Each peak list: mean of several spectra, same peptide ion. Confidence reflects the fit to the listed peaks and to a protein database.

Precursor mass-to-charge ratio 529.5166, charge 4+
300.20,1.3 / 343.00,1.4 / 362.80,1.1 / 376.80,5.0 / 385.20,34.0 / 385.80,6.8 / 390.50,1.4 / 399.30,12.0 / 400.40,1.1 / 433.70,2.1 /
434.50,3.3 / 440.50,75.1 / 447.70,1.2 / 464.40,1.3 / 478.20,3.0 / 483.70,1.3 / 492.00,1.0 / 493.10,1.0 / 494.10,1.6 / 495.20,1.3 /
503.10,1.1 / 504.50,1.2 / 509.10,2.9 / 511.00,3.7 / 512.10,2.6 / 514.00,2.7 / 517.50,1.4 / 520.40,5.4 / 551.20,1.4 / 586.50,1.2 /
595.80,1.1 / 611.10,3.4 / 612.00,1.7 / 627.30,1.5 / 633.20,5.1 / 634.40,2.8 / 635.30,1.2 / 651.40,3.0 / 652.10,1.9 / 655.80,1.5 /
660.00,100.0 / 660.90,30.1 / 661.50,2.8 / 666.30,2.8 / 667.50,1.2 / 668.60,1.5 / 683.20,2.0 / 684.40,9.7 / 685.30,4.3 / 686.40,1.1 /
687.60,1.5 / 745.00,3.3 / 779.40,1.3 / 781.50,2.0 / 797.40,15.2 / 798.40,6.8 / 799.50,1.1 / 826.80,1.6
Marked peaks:
y3: 399.30
y10^2+: 660.00
y10^3+: 440.50
y12^2+: 745.00
b7: 684.40
b8: 797.40
y3 isotope: 400.40
b7 isotope: 685.30
b8 isotope: 798.40
Candidate peptides:
1. LGHGVYGLPYYLVFHHNE (99%)
Bonds covered: 4 of 17
Source protein: Mannan polymerase complex subunit mnn9 (mnn9, O36022)
Protein positions: 320-337
Taxon: Schizosaccharomyces pombe
Order not fixed by the main ion series: L1-Y6, P9-H15, H16-E18

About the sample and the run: This one is from Schizosaccharomyces pombe. MS2 fragmentation method: CID. MS2 resolution: low (0.5 m/z tolerance).